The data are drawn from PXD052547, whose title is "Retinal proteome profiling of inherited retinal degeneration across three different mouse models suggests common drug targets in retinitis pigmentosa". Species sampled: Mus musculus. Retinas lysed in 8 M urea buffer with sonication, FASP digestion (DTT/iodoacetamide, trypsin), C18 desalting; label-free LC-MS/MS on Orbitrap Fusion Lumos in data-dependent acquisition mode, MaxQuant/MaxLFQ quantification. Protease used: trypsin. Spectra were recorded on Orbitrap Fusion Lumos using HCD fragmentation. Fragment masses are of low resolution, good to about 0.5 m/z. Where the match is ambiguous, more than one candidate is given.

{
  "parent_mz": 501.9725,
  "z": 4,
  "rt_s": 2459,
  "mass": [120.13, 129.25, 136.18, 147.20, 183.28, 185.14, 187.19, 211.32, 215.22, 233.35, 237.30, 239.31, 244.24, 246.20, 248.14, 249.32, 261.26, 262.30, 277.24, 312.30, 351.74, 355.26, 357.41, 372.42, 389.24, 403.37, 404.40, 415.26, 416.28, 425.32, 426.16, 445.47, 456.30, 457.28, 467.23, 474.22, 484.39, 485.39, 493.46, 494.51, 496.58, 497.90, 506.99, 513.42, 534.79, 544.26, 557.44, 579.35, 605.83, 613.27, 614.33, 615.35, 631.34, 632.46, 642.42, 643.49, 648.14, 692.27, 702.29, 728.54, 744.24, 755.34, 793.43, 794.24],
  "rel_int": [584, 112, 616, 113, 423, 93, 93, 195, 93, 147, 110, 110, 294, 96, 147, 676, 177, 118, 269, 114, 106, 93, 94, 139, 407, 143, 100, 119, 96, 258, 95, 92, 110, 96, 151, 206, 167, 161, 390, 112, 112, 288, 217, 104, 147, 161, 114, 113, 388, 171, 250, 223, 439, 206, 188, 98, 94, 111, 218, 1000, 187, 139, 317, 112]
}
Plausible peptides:
- REEESFNTYFSSEHSR [firm, 99%]
Mods: none
Formula: C85H121N25O32
Precursor mass error: -0.0 ppm
Backbone bonds with an ion: 6 of 15
Order not shown by the fragments: R1-E3, F6-N7, Y9-F10, S11-R16
Annotated peaks:
- 120.13: imm(F)
- 129.25: a1
- 136.18: imm(Y)
- 244.24: y2-18
- 415.26: b3
- 506.99: y8^2+
- 544.26: b4
- 557.44: y9^2+
- 613.27: b5-18
- 614.33: y10^2+ or b5-17
- 631.34: b5
- 632.46: b5 isotope
- 702.29: y6